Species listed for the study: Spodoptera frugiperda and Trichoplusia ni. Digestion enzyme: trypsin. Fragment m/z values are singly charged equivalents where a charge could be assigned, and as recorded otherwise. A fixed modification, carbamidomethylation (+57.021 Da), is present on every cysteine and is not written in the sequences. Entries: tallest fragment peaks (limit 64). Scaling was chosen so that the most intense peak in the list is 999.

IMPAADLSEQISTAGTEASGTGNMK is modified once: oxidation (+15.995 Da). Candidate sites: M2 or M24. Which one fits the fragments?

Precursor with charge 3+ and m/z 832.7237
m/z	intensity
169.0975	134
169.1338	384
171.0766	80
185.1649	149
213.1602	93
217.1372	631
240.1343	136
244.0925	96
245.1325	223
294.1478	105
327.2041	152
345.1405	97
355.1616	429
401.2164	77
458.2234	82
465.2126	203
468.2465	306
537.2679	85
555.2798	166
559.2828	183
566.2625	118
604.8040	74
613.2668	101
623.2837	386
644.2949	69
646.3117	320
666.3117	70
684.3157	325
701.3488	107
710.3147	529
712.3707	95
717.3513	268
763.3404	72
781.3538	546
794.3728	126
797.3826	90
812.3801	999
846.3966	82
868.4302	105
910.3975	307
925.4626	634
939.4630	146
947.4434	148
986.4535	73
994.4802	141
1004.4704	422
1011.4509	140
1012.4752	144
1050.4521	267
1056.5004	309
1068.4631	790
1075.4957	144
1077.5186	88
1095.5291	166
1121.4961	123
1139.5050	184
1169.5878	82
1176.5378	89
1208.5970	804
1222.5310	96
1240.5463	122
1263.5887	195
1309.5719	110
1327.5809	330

Supporting ion data: y7 at 710.3147, y8 at 781.3538 and y11 at 1068.4631. Fit: M24, not M2. The modification is on M24: IMPAADLSEQISTAGTEASGTGNM(ox)K.

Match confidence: 0.99
Annotation:
294.1478 → y2
465.2126 → y4
566.2625 → y5
623.2837 → y6
710.3147 → y7
781.3538 → y8
910.3975 → y9
1011.4509 → y10
1068.4631 → y11
1139.5050 → y12
1240.5463 → y13
1327.5809 → y14
245.1325 → b2
712.3707 → b7
1056.5004 → b10
1169.5878 → b11
401.2164 → y4-CH4SO
559.2828 → y6-CH4SO
646.3117 → y7-CH4SO
717.3513 → y8-CH4SO
763.3404 → y8-H2O
846.3966 → y9-CH4SO
947.4434 → y10-CH4SO
1004.4704 → y11-CH4SO
1050.4521 → y11-H2O
1075.4957 → y12-CH4SO
1121.4961 → y12-H2O
1222.5310 → y13-H2O
1263.5887 → y14-CH4SO
1309.5719 → y14-H2O
217.1372 → a2
169.0975 → internal-PA
240.1343 → internal-PAA
345.1405 → internal-SEQ
355.1616 → internal-PAAD
458.2234 → internal-LSEQ
468.2465 → internal-PAADL
555.2798 → internal-PAADLS